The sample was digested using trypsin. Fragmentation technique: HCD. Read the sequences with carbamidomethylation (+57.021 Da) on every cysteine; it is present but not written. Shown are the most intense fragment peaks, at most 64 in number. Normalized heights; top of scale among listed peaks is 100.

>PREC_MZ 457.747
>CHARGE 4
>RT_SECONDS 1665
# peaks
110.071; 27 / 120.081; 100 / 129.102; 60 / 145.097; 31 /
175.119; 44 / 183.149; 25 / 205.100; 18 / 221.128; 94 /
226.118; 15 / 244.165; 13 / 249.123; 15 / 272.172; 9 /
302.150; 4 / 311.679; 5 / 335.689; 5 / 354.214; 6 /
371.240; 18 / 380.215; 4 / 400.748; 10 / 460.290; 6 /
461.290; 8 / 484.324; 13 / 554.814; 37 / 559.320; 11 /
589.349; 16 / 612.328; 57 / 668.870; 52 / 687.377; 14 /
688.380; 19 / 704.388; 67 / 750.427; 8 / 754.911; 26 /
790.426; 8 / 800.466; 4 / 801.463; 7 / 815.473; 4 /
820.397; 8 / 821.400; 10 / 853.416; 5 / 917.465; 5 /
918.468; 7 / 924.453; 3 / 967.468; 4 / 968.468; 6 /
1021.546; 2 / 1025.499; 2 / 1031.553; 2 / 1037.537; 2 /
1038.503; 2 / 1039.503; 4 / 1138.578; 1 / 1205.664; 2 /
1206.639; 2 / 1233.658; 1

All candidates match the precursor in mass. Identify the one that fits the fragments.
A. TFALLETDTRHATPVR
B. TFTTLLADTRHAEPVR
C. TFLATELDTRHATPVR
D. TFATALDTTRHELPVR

D - TFATALDTTRHELPVR. b and y ions that find a matching peak: 5 for A, 4 for B, 4 for C and 12 for D.

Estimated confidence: 99%
Fragment ions:
110.071,H immonium
120.081,F immonium
175.119,y1
221.128,a2
249.123,b2
302.150,b3-H2O
354.214,y3-NH3
371.240,y3
484.324,y4
554.814,y9^2
612.328,y10^2
668.870,y11^2
704.388,y12^2
750.427,y6
754.911,y13^2
790.426,y14^2
821.400,b8